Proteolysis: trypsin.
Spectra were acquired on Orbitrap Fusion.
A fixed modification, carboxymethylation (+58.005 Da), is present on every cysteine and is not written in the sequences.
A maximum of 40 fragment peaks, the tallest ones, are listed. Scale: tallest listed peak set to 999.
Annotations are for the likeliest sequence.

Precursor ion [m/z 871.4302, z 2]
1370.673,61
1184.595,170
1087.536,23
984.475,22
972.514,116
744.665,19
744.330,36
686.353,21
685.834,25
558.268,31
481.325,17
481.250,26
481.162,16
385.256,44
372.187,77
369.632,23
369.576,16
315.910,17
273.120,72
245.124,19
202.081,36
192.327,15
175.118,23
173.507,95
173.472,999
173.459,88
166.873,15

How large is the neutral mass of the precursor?
A neutral mass of 1740.846 Da follows from (m/z − 1.00728) × 2.

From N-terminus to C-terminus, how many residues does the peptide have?
Number of residues: 15.

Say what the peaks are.
y1 = 175.118, b2 = 202.081, a3 = 245.124, b3 = 273.120, b4 = 372.187, y3 = 385.256, b5 = 558.268, y11²⁺ = 685.834, y8 = 972.514, y9 = 1087.536, y10 = 1184.595, y11 = 1370.673

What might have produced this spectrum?
  NSAVWPDPEVFDPLR (99%)

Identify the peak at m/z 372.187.
Peak m/z 372.187 -> b4: the first 4 residues (NSAV), charge 1+.